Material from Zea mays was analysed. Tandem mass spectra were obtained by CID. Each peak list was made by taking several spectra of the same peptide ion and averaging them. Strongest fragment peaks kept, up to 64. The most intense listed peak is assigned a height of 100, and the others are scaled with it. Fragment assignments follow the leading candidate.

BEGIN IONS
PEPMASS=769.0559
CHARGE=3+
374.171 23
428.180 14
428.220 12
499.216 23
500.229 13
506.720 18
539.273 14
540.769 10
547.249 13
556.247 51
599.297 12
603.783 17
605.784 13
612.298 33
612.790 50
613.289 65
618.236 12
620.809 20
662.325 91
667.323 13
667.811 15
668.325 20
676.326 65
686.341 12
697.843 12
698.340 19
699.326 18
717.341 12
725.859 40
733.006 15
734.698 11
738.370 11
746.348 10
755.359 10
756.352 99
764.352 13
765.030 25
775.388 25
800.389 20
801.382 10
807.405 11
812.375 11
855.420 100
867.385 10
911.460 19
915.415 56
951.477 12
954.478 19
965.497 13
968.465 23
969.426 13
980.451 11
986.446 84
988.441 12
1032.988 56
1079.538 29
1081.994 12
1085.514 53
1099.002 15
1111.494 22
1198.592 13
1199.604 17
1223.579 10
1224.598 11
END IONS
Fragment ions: y4 = 428.180 | y5 +A = 499.216 | y6 +L = 612.298 | y7 +S = 699.326 | y8 +G = 756.352 | y9 +V = 855.420 | y9²⁺ = 428.220 | y10 +V = 954.478 | b7 = 738.370 | b9 +NL = 965.497 | b10 +N = 1079.538 | b12 +SG = 1223.579 | b13²⁺ +Q = 676.326 | b14²⁺ +V = 725.859 | b15²⁺ +V = 775.388 | y14-NH3²⁺ = 662.325 | b12-NH3²⁺ = 603.783 | b13-H2O²⁺ = 667.323 | b13-NH3²⁺ = 667.811 | b14-NH3²⁺ = 717.341 | b12 M+1 = 1224.598
Proposed sequence: DSSVHIVNLNSGQVVGSLAGHTN
Reliability: confident
Modified residues: none
Formula: C96H157N31O35
Theoretical neutral mass: 2304.1458 Da
Backbone bonds with an ion: 11 of 22